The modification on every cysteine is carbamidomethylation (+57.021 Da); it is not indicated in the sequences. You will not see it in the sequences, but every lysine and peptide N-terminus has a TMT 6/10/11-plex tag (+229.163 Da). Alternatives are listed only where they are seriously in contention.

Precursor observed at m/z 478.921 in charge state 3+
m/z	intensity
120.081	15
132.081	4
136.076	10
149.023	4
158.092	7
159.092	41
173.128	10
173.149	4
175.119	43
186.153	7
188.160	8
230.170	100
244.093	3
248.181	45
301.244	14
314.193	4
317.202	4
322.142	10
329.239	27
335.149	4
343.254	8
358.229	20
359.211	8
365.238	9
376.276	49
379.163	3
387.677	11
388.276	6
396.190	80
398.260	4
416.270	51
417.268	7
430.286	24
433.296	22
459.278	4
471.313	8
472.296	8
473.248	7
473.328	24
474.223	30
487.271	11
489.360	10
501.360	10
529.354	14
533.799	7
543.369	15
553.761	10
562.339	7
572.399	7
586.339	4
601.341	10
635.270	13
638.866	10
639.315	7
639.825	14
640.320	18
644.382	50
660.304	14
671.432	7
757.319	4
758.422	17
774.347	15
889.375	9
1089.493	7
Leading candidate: VSIDNWCRR (very high, 99%)
Molecular formula: C58[13C]4H100N19[15N]O17S
Monoisotopic mass: 1433.7401 Da
Matched intensity: 55%
Protein: Amyloid beta precursor like protein 2 (APLP2, Q06481)
Location: 110-118
Neutral mass: 1433.741 Da
Order not shown by the fragments: W6-R8
Labelled peaks: 230.170: whole tag, 396.190: y5^2, 416.270: b2, 644.382: b4, 175.119: y1, 159.092: Imm-W, 474.223: y3-17, 329.239: b1, 758.422: b5, 774.347: y5-17, 529.354: b3, 301.244: a1, 660.304: y4-17, 387.677: y5-17^2, 501.360: a3, 553.761: y8^2, 889.375: y6-17, 158.092: y1-17, 1089.493: y8-17, 473.248: prec-17^3, 388.276: a2, 398.260: b2-18, 314.193: y2-17

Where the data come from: Organism: Homo sapiens. The digest was prepared with trypsin. Instrument and fragmentation method: Q Exactive, HCD.